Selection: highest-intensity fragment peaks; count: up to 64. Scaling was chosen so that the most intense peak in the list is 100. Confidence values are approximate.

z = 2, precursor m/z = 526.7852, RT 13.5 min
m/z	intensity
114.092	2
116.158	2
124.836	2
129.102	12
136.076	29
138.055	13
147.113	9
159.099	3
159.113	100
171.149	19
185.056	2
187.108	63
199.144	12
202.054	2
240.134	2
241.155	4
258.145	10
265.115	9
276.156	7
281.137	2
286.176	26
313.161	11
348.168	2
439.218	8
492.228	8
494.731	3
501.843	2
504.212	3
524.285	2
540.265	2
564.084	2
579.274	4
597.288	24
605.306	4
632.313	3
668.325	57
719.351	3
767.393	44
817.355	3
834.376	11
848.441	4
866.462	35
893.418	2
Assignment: SVVVAGTYEK
Confidence: near certain
Modified residues: none; Formula: C47H77N11O16; Theoretical neutral mass: 1051.5550 Da; Cleavages seen: 8 of 9; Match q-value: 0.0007; Protein's organism: Clostridioides difficile
Peak labels: 147.113 -> y(1); 276.156 -> y(2); 439.218 -> y(3); 540.265 -> y(4); 597.288 -> y(5); 668.325 -> y(6); 767.393 -> y(7); 866.462 -> y(8); 187.108 -> b(2); 286.176 -> b(3); 129.102 -> y(1)-H2O; 258.145 -> y(2)-H2O; 579.274 -> y(5)-H2O; 159.113 -> a(2); 171.149 -> internal-VV-CO; 199.144 -> internal-VV; 136.076 -> imm(Y)

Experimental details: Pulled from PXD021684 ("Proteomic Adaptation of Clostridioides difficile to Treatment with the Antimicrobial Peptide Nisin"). Species sampled: Clostridioides difficile 630. The study follows the proteome of Clostridioides difficile 630Δerm adapting to a sublethal dose of the antimicrobial peptide nisin. Cultures in three biological replicates were sampled before treatment and 90 and 180 min after nisin addition. Cytosolic and membrane-enriched fractions were analysed separately by gel-based LC-MS/MS. Experimental condition: strain: 630Δerm; genotype: wild type; material: cells; medium: brain heart infusion; treatment: none (control, before nisin); time: 0 min; extract: membrane fraction; method: Q Exactive, top10 DDA. Proteins were digested with trypsin. Fragmentation technique: HCD.